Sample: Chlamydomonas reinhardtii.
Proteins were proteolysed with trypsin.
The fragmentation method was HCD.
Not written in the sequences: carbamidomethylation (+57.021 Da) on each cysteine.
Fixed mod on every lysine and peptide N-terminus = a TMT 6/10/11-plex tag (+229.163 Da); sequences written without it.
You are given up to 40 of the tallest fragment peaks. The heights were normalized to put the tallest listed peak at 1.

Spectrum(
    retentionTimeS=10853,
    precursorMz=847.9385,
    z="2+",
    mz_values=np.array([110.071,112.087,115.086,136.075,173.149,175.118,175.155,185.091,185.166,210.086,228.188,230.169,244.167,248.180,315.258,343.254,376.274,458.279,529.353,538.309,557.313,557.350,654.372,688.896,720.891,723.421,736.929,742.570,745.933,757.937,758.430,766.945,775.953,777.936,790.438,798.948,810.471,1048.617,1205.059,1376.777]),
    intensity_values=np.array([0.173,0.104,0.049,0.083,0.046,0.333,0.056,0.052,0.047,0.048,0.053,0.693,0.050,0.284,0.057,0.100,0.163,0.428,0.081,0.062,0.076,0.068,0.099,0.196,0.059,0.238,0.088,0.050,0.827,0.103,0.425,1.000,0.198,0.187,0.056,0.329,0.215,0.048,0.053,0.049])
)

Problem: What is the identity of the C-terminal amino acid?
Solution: R = arginine.

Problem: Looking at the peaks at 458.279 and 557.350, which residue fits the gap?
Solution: Gap of 99.071 observed, consistent with residue mass 99.068 for valine (V).

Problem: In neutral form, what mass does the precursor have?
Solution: M = (m/z − 1.00728) × 2 = 1693.862 Da.

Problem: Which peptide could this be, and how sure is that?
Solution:
1) LDVM(+15.99)T(+79.97)PRPVWR - confident, 99%

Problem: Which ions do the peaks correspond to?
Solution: imm R-NH3 = 112.087, y1+ = 175.118, tag ion = 230.169, a1+ = 315.258, b1+ = 343.254, b2+ = 458.279, a3+ = 529.353, y4+ = 557.313, b3+ = 557.350, parent-H3PO4++ = 798.948, y6+ = 810.471

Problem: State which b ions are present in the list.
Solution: b1, b2 and b3.

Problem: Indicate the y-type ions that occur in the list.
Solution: y1, y4 and y6.

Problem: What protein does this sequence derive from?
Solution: Translin-associated factor X-interacting protein 1 N-terminal domain-containing protein (CHLRE_14g627650v5, A0A2K3CYI2), residues 350 to 360.

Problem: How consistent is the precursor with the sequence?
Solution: With a calculated m/z of 847.9362, the error comes to +2.7 ppm.